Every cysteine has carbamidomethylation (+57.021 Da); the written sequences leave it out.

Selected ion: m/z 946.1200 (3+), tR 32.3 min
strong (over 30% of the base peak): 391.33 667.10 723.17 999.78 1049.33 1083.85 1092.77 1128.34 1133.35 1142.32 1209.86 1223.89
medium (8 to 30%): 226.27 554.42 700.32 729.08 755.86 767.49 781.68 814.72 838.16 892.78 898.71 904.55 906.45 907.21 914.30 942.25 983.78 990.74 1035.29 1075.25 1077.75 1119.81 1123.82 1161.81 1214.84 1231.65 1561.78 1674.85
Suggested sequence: AEGICHVHSALRDDLHADVSVYPGAF
Est. probability: 0.90
Other contenders: none
PTMs: only the fixed ones
Molecular formula: C124H186N36O39S
Monoisotopic mass: 2835.3399 Da
Precursor mass error: -0.6 ppm
Explained intensity: 63%
Backbone bonds with an ion: 11 of 25
Measured neutral mass: 2835.338 Da
Peak identities:
y4	391.33
y5	554.42
b20³⁺	729.08
b7	767.49
b14²⁺	781.68
b15²⁺	838.16
b8	904.55
b16²⁺	906.45
b17²⁺	942.25
b18-H2O²⁺	990.74
b18²⁺	999.78
b19²⁺	1049.33
b20-H2O²⁺	1083.85
b20²⁺	1092.77
b21-H2O²⁺	1133.35
b21²⁺	1142.32
b22-H2O²⁺	1214.84
b22²⁺	1223.89
b14	1561.78
b15	1674.85

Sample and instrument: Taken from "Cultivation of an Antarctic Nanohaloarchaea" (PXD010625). Sample details: run type: fraction series; organism: Candidatus Nanohaloarchaeum antarcticus with Halorubrum lacusprofundi (enrichment co-culture); material: cells (whole cell protein extract); extract: SDS-PAGE gel slice, in-gel trypsin digest; fraction: gel slice below 52 kDa. Protease used: trypsin. Instrument: Orbitrap Fusion Lumos. Fragment m/z values are accurate only to about 0.5.